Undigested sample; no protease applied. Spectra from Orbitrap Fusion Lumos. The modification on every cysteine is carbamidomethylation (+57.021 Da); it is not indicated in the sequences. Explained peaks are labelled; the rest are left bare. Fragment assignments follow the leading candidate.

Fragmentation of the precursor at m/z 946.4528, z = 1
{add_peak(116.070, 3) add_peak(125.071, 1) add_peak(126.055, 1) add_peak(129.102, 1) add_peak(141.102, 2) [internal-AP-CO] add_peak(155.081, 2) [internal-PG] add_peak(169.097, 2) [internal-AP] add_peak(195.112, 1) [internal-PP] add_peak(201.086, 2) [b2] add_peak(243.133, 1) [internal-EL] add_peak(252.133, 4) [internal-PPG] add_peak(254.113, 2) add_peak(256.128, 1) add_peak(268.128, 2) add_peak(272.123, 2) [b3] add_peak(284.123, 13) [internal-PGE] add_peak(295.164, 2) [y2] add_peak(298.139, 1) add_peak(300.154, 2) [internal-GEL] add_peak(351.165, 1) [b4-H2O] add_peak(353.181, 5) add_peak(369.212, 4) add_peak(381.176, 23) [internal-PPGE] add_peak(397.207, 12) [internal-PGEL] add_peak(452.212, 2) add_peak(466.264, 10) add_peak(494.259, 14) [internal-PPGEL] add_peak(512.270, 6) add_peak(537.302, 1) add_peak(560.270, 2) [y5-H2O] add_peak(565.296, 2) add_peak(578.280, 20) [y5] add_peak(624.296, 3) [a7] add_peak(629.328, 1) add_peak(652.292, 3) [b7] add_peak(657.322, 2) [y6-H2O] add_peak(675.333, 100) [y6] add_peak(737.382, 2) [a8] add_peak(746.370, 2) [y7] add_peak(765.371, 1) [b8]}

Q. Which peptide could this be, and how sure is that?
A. EAAPPGELY (confidence 99%)

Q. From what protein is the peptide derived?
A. HIRA-interacting protein 3 (HIRIP3, Q9BW71, Homo sapiens), residues 516 to 524.

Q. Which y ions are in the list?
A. y2, y5, y6 and y7.